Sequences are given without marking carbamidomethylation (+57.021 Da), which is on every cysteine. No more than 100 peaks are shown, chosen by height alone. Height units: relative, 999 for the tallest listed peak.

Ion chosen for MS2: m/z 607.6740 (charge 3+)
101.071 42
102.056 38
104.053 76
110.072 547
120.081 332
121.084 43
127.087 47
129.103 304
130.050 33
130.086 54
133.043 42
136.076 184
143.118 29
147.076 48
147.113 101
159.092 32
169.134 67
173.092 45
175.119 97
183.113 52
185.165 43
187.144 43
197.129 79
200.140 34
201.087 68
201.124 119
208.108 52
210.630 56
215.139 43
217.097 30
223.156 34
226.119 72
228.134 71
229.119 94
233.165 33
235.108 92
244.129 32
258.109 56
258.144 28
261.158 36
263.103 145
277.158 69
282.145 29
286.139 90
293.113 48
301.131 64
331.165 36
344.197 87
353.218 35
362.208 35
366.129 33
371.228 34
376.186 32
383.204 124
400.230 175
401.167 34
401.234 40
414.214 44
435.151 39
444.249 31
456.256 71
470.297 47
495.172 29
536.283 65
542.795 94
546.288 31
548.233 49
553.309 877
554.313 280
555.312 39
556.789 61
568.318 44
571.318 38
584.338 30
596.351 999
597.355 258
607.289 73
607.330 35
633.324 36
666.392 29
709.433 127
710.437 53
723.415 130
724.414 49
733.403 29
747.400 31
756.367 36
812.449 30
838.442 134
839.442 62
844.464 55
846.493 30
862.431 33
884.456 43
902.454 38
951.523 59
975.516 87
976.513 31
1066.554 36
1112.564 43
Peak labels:
110.072: Imm-H
136.076: Imm-Y
175.119: y1
201.124: a2
226.119: int PGA
229.119: b2
383.204: y4-NH3
400.230: y4
401.234: y4 iso1
414.214: int YHI
470.297: b4
556.789: b9 2+
584.338: b5
596.351: y6
597.355: y6 iso1
709.433: y7
710.437: y7 iso1
812.449: b7
846.493: y8
975.516: b8
976.513: b8 iso1
1112.564: b9
Putative IDs:
#1 LDKLNIDYHIPVPGAR	0.99
Theoretical neutral mass: 1819.9945 Da; Intensity explained: 37%; Bonds covered: 9 of 15; Protein: beta-N-acetylhexosaminidase (LOC116300351, A0A6P8IF06); Precursor neutral mass: 1820.000 Da; Residues the ladder does not order: L1-D2, K3-L4, I6-D7, P11-V12, P13-A15

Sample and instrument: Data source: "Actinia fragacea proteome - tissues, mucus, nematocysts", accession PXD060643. Source species: Actinia fragacea. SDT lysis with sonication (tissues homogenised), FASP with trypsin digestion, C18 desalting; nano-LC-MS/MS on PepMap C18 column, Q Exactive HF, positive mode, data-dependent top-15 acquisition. For digestion, trypsin was used. Acquired on Q Exactive HF with HCD.